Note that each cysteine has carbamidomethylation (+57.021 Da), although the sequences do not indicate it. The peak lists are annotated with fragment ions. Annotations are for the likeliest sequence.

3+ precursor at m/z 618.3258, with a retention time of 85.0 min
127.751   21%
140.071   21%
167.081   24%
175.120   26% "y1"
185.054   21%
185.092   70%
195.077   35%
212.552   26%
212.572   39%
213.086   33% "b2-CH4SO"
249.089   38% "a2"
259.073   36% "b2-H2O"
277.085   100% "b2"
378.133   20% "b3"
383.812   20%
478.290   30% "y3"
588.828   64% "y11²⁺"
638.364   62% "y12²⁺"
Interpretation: M[Oxidation]ETSIVGVGVGITDRFR
Certainty: probable, 90%
Other candidates: none
Elemental formula: C79H133N23O26S | Monoisotopic mass: 1851.9513 Da | Backbone bonds with an ion: 6 of 16 | Precursor neutral mass: 1851.956 Da | Order not shown by the fragments: M1-E2, S4-I5, G7-D14, R15-F16

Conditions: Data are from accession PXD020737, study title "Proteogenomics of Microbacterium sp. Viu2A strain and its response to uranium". Sampled organism(s): Microbacterium sp. Sample details: strain: Viu2A. The digestion used trypsin. The instrument in this experiment was Q Exactive HF.